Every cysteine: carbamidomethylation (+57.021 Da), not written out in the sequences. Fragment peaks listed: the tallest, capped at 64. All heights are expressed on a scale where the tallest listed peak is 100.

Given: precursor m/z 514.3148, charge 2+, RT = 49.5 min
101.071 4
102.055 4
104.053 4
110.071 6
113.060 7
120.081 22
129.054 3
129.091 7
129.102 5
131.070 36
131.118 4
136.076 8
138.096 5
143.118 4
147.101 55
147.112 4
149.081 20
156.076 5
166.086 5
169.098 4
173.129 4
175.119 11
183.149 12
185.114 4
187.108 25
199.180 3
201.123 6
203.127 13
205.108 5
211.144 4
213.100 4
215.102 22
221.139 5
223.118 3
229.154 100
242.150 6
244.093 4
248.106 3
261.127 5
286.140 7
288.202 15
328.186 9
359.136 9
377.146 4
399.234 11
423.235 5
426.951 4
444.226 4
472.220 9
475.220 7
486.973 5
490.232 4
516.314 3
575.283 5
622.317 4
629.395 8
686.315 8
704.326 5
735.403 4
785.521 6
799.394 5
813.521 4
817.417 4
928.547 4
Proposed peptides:
1) VDALLLDLR 90%
PTMs: none
Error: +7.5 ppm
Explained intensity: 17%
Order taken from the database: L6-D7
Fragment annotation:
101.071 4 n/a
102.055 4 n/a
104.053 4 n/a
110.071 6 n/a
113.060 7 n/a
120.081 22 n/a
129.054 3 n/a
129.091 7 n/a
129.102 5 n/a
131.070 36 n/a
131.118 4 n/a
136.076 8 n/a
138.096 5 n/a
143.118 4 n/a
147.101 55 n/a
147.112 4 n/a
149.081 20 n/a
156.076 5 n/a
166.086 5 n/a
169.098 4 n/a
173.129 4 n/a
175.119 11 y1
183.149 12 n/a
185.114 4 n/a
187.108 25 a2
199.180 3 n/a
201.123 6 n/a
203.127 13 n/a
205.108 5 n/a
211.144 4 n/a
213.100 4 n/a
215.102 22 b2
221.139 5 n/a
223.118 3 n/a
229.154 100 n/a
242.150 6 n/a
244.093 4 n/a
248.106 3 n/a
261.127 5 n/a
286.140 7 b3
288.202 15 y2
328.186 9 n/a
359.136 9 n/a
377.146 4 n/a
399.234 11 n/a
423.235 5 n/a
426.951 4 n/a
444.226 4 n/a
472.220 9 n/a
475.220 7 n/a
486.973 5 n/a
490.232 4 n/a
516.314 3 y4
575.283 5 n/a
622.317 4 n/a
629.395 8 y5
686.315 8 n/a
704.326 5 n/a
735.403 4 n/a
785.521 6 n/a
799.394 5 n/a
813.521 4 y7
817.417 4 n/a
928.547 4 y8

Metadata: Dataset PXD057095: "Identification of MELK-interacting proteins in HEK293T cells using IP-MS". The specimen is from Homo sapiens. Sample conditions: strain: HEK293T; material: cell lysate; extract: anti-FLAG immunoprecipitate, 3×FLAG peptide eluate; time: 48 h after transfection. The sample was digested using trypsin. For these measurements the instrument was Q Exactive HF and fragmentation was done by HCD.